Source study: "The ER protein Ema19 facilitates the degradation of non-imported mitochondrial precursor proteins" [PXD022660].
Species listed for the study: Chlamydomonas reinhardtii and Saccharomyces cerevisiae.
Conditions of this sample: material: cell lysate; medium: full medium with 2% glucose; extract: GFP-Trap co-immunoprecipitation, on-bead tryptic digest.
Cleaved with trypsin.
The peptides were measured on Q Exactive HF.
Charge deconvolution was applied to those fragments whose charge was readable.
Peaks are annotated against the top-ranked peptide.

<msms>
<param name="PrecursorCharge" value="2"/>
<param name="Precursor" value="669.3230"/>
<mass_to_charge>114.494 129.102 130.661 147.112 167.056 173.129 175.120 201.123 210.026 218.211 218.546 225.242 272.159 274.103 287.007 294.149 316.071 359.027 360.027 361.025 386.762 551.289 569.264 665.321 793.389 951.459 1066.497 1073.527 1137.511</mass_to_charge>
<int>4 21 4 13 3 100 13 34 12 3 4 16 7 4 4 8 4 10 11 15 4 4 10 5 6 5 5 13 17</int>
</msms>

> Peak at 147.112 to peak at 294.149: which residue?
Measured gap 147.037 versus residue mass 147.035: a match to methionine (M) with oxidation.

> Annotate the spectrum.
y1 +K = 147.112 | y2 +M(+15.99) = 294.149 | y4 +KE = 551.289 | y5 +N = 665.321 | y6 +Q = 793.389 | y8 +SA = 951.459 | y9 +D = 1066.497 | y10 +A = 1137.511 | y10(2+) = 569.264 | b2 +SI = 201.123 | b3 +A = 272.159 | y1-18 = 129.102 | y10-64 = 1073.527 | a2 = 173.129 | internal-ADS = 274.103

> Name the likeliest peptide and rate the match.
SIADSAQNKEM(+15.99)K
Match confidence: near certain
Other contenders: none close

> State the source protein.
Protein MON2 (MON2, P48563, Saccharomyces cerevisiae), residues 582 to 593.

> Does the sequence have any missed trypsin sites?
1, after K9.

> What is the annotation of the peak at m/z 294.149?
The peak at m/z 294.149 is assigned to y2, which represents the last 2 residues (MK), charge 1+.

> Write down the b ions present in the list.
b2 and b3.